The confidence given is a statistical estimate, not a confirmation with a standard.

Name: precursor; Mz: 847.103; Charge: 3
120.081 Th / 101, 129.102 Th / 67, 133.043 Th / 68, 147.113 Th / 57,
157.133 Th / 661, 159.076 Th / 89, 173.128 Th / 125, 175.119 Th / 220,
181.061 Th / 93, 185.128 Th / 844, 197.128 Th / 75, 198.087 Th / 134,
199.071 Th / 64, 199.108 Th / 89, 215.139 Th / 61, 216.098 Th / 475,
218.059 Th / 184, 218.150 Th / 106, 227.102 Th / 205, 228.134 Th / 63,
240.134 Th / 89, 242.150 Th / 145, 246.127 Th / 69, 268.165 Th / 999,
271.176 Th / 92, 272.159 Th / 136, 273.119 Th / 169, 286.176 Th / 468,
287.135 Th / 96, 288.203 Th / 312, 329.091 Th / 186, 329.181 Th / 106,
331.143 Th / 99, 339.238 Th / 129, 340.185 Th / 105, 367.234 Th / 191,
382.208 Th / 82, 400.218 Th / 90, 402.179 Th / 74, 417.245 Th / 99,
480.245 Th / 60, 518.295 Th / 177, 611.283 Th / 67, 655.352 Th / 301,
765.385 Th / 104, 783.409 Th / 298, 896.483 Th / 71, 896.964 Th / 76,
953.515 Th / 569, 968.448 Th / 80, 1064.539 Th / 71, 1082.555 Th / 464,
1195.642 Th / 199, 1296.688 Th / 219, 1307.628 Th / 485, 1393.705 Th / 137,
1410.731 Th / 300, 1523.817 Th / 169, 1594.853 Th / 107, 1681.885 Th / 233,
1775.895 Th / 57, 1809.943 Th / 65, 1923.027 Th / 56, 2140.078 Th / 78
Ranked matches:
1. LASQGC[Carbamidomethyl]LQSALNTLEGIQHTELR (confidence 99%)
Mods: carbamidomethylation on C6 | Elemental formula: C106H179N33O37S | Share of listed intensity explained: 66% | Cleavages seen: 19 of 22 | Measured neutral mass: 2538.287 Da | Order not fixed by the main ion series: L1-A2, G5-C6, G16-I17
Fragment ions:
120.081 Th / 101 (?), 129.102 Th / 67 (?), 133.043 Th / 68 (immonium C(cam)), 147.113 Th / 57 (?),
157.133 Th / 661 (a2), 159.076 Th / 89 (int(AS)), 173.128 Th / 125 (?), 175.119 Th / 220 (y1),
181.061 Th / 93 (?), 185.128 Th / 844 (b2), 197.128 Th / 75 (int(TL-H2O)), 198.087 Th / 134 (int(SQ-H2O)),
199.071 Th / 64 (?), 199.108 Th / 89 (?), 215.139 Th / 61 (int(TL)), 216.098 Th / 475 (int(SQ)),
218.059 Th / 184 (int(GC[Carbamidomethyl])), 218.150 Th / 106 (?), 227.102 Th / 205 (?), 228.134 Th / 63 (int(LN)),
240.134 Th / 89 (?), 242.150 Th / 145 (int(LQ)), 246.127 Th / 69 (?), 268.165 Th / 999 (?),
271.176 Th / 92 (y2-NH3), 272.159 Th / 136 (b3), 273.119 Th / 169 (int(SQG)), 286.176 Th / 468 (?),
287.135 Th / 96 (int(ASQ)), 288.203 Th / 312 (y2), 329.091 Th / 186 (?), 329.181 Th / 106 (int(LQS)),
331.143 Th / 99 (int(GC[Carbamidomethyl]L)), 339.238 Th / 129 (?), 340.185 Th / 105 (?), 367.234 Th / 191 (?),
382.208 Th / 82 (b4-H2O), 400.218 Th / 90 (b4), 402.179 Th / 74 (int(C[Carbamidomethyl]LQ)), 417.245 Th / 99 (y3),
480.245 Th / 60 (?), 518.295 Th / 177 (y4), 611.283 Th / 67 (?), 655.352 Th / 301 (y5),
765.385 Th / 104 (?), 783.409 Th / 298 (y6), 896.483 Th / 71 (?), 896.964 Th / 76 (y16-NH3++),
953.515 Th / 569 (y8), 968.448 Th / 80 (?), 1064.539 Th / 71 (y9-H2O), 1082.555 Th / 464 (y9),
1195.642 Th / 199 (y10), 1296.688 Th / 219 (y11), 1307.628 Th / 485 (?), 1393.705 Th / 137 (y12-NH3),
1410.731 Th / 300 (y12), 1523.817 Th / 169 (y13), 1594.853 Th / 107 (y14), 1681.885 Th / 233 (y15),
1775.895 Th / 57 (?), 1809.943 Th / 65 (y16), 1923.027 Th / 56 (y17), 2140.078 Th / 78 (y19)

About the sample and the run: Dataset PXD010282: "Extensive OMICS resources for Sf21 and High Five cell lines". Species in the dataset: Spodoptera frugiperda and Trichoplusia ni. Sample conditions: strain: Sf21; material: cells; extract: tryptic peptides, high pH reversed-phase prefractionated; method: MaxQuant Andromeda peak list, HCD FTMS. Digestion of the proteins employed trypsin. Fragment peaks have been charge-reduced to 1+ wherever their charge could be determined.